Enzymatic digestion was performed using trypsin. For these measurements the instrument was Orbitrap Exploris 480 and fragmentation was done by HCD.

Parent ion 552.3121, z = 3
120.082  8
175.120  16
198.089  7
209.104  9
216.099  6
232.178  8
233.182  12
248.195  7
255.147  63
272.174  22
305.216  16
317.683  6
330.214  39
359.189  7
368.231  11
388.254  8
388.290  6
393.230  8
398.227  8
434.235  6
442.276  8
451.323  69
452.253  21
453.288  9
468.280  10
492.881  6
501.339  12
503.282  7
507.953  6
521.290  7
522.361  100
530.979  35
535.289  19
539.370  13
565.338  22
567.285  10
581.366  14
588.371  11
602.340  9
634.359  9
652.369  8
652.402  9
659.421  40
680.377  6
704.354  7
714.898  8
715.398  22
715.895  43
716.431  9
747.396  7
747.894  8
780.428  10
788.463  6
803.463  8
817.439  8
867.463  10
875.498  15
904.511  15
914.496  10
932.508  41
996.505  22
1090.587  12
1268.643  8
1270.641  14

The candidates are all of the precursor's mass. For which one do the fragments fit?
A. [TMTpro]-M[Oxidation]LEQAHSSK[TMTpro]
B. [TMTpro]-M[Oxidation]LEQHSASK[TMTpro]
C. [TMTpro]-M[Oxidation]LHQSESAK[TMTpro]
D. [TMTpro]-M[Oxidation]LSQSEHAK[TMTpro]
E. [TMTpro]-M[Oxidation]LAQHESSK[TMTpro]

[TMTpro]-M[Oxidation]LSQSEHAK[TMTpro], option D.

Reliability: near certain, 99%
Fragment assignments: 305.22 [cleaved tag], 330.21 [y3++], 451.32 [y1+], 452.25 [b1+], 501.34 [b2-CH4SO+], 522.36 [y2+], 530.98 [precursor-CH4SO+++], 565.34 [b2+], 567.29 [b7++], 588.37 [b3-CH4SO+], 602.34 [y8++], 634.36 [b3-H2O+], 652.37 [b3+], 659.42 [y3+], 716.43 [b4-CH4SO+], 780.43 [b4+], 788.46 [y4+], 803.46 [b5-CH4SO+], 867.46 [b5+], 875.50 [y5+], 932.51 [b6-CH4SO+], 996.51 [b6+], 1090.59 [y7+]